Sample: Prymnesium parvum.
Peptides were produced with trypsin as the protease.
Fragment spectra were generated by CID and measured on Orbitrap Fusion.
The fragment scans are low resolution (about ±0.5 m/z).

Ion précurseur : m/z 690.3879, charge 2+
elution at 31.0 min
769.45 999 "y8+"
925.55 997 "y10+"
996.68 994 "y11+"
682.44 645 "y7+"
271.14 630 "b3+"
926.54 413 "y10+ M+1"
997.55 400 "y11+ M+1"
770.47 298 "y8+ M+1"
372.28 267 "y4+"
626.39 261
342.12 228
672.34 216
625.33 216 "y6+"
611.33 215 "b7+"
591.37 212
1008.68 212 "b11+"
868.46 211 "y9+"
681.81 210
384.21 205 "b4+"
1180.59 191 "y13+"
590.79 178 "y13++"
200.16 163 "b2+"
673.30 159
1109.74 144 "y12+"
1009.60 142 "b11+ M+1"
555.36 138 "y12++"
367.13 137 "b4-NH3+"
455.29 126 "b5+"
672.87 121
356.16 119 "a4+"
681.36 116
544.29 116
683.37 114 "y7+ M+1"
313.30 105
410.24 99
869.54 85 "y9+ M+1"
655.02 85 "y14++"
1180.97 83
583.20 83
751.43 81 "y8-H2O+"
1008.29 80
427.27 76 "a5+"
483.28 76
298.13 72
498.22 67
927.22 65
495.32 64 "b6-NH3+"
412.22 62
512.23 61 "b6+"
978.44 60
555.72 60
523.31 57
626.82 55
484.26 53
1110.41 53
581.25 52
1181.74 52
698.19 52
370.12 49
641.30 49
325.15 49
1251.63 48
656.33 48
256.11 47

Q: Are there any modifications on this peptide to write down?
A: No modifications to list.

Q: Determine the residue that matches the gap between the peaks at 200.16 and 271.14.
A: The interval measures 70.98 and matches alanine (A), residue mass 71.04.

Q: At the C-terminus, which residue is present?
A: Lysine (K).

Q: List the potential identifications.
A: AQAIAGVSGPRPAGK (0.99)

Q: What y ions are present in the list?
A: y4, y6, y7, y8, y9, y10, y11, y12, y13 and y14.

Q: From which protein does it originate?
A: Nucleoside-diphosphate kinase (AB1Y20_013853, A0AB34IGK2), residues 222 to 236.